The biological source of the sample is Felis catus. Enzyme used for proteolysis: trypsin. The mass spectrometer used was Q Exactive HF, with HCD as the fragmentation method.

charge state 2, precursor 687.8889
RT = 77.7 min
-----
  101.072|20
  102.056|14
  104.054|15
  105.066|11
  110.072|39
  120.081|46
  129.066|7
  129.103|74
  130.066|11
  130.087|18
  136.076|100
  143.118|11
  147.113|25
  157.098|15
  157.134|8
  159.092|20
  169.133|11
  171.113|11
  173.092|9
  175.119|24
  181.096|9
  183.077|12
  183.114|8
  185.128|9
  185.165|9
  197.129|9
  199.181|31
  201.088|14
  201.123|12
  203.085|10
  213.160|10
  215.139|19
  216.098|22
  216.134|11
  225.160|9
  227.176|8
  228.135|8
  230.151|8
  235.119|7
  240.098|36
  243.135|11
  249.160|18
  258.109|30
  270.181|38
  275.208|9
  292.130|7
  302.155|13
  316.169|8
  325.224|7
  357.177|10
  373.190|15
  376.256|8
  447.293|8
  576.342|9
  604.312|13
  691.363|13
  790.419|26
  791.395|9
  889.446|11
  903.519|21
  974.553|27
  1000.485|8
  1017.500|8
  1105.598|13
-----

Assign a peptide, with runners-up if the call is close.
VGLMAIVDEATKK (prob. 99%)

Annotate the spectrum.
102.056 → Imm-E
104.054 → Imm-M
129.103 → a2
130.087 → y1-17
147.113 → y1
157.098 → b2
270.181 → b3
275.208 → y2
302.155 → internal-GLM
316.169 → internal-LMA
373.190 → internal-GLMA
376.256 → y3
447.293 → y4
576.342 → y5
691.363 → y6
903.519 → y8
974.553 → y9
1105.598 → y10

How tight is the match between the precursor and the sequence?
That is an error of +3.2 ppm, since the calculated m/z is 687.8867.

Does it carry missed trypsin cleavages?
Missed sites: 1, after K12.

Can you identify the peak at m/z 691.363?
m/z 691.363 is due to y6, that is, the last 6 residues (DEATKK), charge 1+.